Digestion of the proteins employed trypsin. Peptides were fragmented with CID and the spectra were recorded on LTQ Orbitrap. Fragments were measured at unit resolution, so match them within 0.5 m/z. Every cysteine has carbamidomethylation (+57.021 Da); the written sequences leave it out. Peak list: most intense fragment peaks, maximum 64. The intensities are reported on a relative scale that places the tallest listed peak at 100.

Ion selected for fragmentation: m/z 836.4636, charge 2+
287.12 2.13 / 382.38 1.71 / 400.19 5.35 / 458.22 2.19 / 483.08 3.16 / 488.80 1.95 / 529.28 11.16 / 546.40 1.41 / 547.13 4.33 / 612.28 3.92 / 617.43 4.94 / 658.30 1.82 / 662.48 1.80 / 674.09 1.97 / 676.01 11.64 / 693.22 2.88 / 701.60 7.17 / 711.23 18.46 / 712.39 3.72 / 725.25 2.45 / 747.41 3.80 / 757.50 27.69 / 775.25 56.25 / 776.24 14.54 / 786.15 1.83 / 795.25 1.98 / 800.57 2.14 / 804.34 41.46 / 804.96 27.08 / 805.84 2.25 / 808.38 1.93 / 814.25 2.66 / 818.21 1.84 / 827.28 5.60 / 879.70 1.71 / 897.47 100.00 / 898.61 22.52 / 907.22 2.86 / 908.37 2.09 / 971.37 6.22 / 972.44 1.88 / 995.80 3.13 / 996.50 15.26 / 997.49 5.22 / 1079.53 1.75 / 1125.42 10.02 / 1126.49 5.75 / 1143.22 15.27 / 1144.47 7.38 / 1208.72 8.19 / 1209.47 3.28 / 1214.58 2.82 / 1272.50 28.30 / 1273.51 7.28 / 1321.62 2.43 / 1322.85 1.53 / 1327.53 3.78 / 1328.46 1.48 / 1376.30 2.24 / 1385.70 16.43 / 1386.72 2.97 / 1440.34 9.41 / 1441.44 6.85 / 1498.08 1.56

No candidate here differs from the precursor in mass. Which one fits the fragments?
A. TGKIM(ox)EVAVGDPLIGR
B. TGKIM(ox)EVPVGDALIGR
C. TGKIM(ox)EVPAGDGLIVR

It's B: TGKIM(ox)EVPVGDALIGR.

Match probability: 99%
Annotated peaks: 287.12 b_3 | 400.19 b_4 | 458.22 y_4 | 529.28 y_5 | 547.13 b_5 | 676.01 b_6 | 693.22 y_13^2 | 747.41 a_7 | 757.50 y_14^2 | 775.25 b_7 | 776.24 b_7 M+1 | 827.28 parent-H2O^2 | 897.47 y_9 | 898.61 y_9 M+1 | 971.37 b_9 | 972.44 b_9 M+1 | 996.50 y_10 | 997.49 y_10 M+1 | 1125.42 y_11 or b_11-H2O | 1143.22 b_11 | 1214.58 b_12 | 1272.50 y_12 | 1273.51 y_12 M+1 | 1327.53 b_13 | 1328.46 b_13 M+1 | 1385.70 y_13 | 1386.72 y_13 M+1 | 1440.34 b_14 | 1441.44 b_14 M+1